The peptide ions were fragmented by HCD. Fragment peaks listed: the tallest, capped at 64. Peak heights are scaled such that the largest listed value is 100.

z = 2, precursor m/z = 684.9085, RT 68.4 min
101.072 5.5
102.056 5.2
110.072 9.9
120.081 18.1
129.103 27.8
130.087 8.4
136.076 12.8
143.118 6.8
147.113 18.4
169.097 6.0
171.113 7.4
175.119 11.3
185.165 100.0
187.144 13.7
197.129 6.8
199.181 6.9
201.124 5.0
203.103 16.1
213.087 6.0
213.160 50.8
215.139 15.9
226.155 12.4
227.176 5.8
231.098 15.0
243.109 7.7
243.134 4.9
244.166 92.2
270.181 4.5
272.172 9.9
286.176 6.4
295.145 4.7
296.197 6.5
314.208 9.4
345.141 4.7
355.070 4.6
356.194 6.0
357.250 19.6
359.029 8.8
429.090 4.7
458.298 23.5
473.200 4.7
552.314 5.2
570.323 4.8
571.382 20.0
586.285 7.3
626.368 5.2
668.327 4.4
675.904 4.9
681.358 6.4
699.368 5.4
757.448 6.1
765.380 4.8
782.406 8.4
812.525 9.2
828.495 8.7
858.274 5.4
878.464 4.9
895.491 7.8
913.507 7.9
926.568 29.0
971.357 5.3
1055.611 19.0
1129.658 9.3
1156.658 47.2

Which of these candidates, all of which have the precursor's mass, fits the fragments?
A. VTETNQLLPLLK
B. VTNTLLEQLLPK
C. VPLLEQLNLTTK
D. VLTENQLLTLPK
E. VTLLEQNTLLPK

D, peptide VLTENQLLTLPK.

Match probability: 99%
Peak labels:
| m/z | ion |
|---|---|
| 147.113 | y1 |
| 244.166 | y2 |
| 357.250 | y3 |
| 458.298 | y4 |
| 571.382 | y5 |
| 812.525 | y7 |
| 926.568 | y8 |
| 1055.611 | y9 |
| 1156.658 | y10 |
| 213.160 | b2 |
| 314.208 | b3 |
| 129.103 | y1-H2O |
| 130.087 | y1-NH3 |
| 226.155 | y2-H2O |
| 570.323 | y10-NH3^2 |
| 626.368 | y11-H2O^2 |
| 296.197 | b3-H2O |
| 668.327 | b6-NH3 |
| 185.165 | a2 |
| 675.904 | p-H2O^2 |
| 187.144 | internal LT-CO |
| 197.129 | internal LT-H2O |
| 199.181 | internal LL-CO |
| 203.103 | internal TE-CO |
| 213.087 | internal TE-H2O |
| 215.139 | internal LT |
| 227.176 | internal LL |
| 231.098 | internal TE |
| 243.109 | internal NQ |
| 345.141 | internal TEN |
| 356.194 | internal NQL |
| 473.200 | internal TENQ |
| 101.072 | imm. Q |
| 102.056 | imm. E |